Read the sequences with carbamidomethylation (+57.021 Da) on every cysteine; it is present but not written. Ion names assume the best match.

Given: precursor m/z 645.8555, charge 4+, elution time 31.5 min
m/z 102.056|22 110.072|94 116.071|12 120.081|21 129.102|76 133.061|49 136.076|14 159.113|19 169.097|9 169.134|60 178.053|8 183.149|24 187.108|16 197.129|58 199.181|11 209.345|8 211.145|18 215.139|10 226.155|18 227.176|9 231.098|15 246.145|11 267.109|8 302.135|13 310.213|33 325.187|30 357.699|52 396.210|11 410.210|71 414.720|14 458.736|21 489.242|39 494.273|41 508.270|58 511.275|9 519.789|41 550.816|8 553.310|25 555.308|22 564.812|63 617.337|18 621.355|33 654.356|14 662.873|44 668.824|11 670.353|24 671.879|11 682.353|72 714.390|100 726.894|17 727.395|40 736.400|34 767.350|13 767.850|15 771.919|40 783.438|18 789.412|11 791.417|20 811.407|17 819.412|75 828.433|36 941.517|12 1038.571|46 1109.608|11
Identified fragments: y(4)+ at 489.24 | y(5)+ at 617.34 | y(6)+ at 714.39 | y(6)++ at 357.70 | y(7)+ at 828.43 | y(7)++ at 414.72 | y(8)+ at 941.52 | y(9)+ at 1038.57 | y(9)++ at 519.79 | y(10)+ at 1109.61 | y(10)++ at 555.31 | y(12)++ at 670.35 | y(13)++ at 726.89 | y(14)++ at 783.44 | b(5)+ at 553.31 | b(6)+ at 682.35 | b(7)+ at 819.41 | b(7)++ at 410.21 | b(8)++ at 458.74 | b(9)++ at 508.27 | b(10)++ at 564.81 | b(11)++ at 621.36 | b(12)++ at 671.88 | b(13)++ at 736.40 | b(14)++ at 771.92 | y(7)-NH3+ at 811.41 | y(9)-NH3++ at 511.28 | b(2)-NH3++ at 120.08 | b(12)-H2O++ at 662.87 | b(13)-H2O++ at 727.40 | a(6)+ at 654.36 | a(7)+ at 791.42 | AP internal at 169.10 | PV-CO internal at 169.13 | PL-CO internal at 183.15 | PV internal at 197.13 | LL-CO internal at 199.18 | PL internal at 211.15 | LT internal at 215.14 | PK internal at 226.16 | LL internal at 227.18 | TE internal at 231.10 | EH internal at 267.11 | TEA internal at 302.14 | PVL internal at 310.21 | PLN internal at 325.19 | immonium E at 102.06 | immonium H at 110.07
Match: RVAPEEHPVLLTEAPLNPKANRE, 99%
Calculated monoisotopic mass: 2579.3820 Da
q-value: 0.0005
Cleavage: one end was not made by the enzyme
Residues whose order the peaks leave open: R1-E5, A20-E23

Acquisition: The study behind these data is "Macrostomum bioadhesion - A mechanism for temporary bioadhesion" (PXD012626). Species: Macrostomum lignano. Sample conditions: strain: DV1; material: tail tissue; extract: deglycosylated. Digested with Lys-N. The instrument in this experiment was Q Exactive; ions were fragmented by HCD.